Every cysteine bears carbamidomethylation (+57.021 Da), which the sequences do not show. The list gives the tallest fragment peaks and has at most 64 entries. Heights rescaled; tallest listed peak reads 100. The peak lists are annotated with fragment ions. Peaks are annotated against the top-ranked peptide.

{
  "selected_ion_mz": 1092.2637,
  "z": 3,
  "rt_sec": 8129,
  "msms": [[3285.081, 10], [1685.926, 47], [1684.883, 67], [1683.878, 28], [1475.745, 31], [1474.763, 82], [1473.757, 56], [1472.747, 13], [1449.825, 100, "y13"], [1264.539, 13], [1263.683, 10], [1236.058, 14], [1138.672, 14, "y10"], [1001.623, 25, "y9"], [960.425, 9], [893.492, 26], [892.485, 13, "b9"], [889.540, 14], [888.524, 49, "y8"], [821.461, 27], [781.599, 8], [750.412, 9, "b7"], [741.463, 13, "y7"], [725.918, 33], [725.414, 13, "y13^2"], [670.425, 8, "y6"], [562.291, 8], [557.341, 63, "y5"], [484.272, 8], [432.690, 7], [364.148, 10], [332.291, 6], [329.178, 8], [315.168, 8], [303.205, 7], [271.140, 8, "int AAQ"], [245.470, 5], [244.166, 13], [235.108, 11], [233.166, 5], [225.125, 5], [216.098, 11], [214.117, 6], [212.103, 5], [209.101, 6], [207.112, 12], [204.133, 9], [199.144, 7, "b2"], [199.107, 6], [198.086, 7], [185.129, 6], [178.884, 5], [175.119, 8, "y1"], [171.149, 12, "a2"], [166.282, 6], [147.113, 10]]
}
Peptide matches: {"VVSVDLHAAQIQGFFNVPVDHLFAIPTLAR": "90%"}
Modified residues: none; Chemical formula: C153H236N40O40; Calculated monoisotopic mass: 3273.7663 Da; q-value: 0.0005; Protein's organism: Bdellovibrio bacteriovorus; Precursor neutral mass: 3273.769 Da; Order taken from the database: S3-H7, Q10-V17, P18-D20, P26-A29

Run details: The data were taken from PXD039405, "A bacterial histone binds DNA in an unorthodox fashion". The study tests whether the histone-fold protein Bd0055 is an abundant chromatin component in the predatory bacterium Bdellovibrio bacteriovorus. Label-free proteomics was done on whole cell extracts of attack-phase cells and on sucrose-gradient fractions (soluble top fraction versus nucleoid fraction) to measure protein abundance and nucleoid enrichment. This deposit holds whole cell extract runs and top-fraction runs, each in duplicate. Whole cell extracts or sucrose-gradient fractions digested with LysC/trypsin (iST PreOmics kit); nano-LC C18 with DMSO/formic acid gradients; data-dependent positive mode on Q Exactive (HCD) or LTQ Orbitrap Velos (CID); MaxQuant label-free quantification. The sample: organism: Bdellovibrio bacteriovorus; material: cells; extract: whole cell extract; method: Q Exactive, HCD, 120 min gradient. Peptides were generated by digestion with trypsin. Ion dissociation was performed by HCD.